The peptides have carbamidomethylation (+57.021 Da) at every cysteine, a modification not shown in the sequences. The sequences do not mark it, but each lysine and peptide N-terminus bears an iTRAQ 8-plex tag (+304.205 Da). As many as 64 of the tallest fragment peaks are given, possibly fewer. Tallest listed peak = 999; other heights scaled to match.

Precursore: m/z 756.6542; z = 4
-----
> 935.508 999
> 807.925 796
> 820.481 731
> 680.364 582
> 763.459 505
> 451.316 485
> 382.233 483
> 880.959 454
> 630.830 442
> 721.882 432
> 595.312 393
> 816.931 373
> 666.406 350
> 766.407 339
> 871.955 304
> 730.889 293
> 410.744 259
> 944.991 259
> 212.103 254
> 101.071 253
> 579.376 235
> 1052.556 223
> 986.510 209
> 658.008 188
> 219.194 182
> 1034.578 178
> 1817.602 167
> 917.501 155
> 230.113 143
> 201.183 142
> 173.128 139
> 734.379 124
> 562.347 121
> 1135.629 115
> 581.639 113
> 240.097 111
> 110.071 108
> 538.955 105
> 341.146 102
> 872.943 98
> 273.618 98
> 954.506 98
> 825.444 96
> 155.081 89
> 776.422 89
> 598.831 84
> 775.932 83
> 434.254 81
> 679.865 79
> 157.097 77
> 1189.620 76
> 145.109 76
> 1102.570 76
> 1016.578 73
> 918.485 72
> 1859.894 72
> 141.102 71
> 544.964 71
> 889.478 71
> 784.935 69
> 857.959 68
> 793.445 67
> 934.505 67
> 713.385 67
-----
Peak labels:
- 451.32: y1+
- 579.38: y2+
- 666.41: y3+
- 763.46: y4+
- 382.23: y4++
- 820.48: y5+
- 410.74: y5++
- 935.51: y6+
- 1034.58: y7+
- 1135.63: y8+
- 986.51: y16++
- 658.01: y16+++
- 434.25: b1+
- 1052.56: b7+
- 1189.62: b8+
- 595.31: b8++
- 630.83: b9++
- 680.36: b10++
- 730.89: b11++
- 766.41: b12++
- 816.93: b13++
- 880.96: b14++
- 944.99: b15++
- 1102.57: b18++
- 562.35: y2-NH3+
- 917.50: y6-H2O+
- 918.49: y6-NH3+
- 721.88: b11-H2O++
- 807.93: b13-H2O++
- 871.96: b14-H2O++
- 155.08: int. GP
- 212.10: int. TQ-H2O
- 230.11: int. TQ
- 101.07: imm Q
- 110.07: imm H
Interpretation: EGLM(ox)TTVHAVTATQQTVDGPSQK
Match confidence: confident
Modified residues: oxidation on M4
Calculated mass: 3022.5855 Da
Explained intensity: 80%
Observed mass: 3022.588 Da

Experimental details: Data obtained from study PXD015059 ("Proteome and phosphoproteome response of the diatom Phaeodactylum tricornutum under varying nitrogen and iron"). Sample organism: Phaeodactylum tricornutum. Sample details: material: cells; fraction: fraction 2. Acquired on LTQ Orbitrap Velos.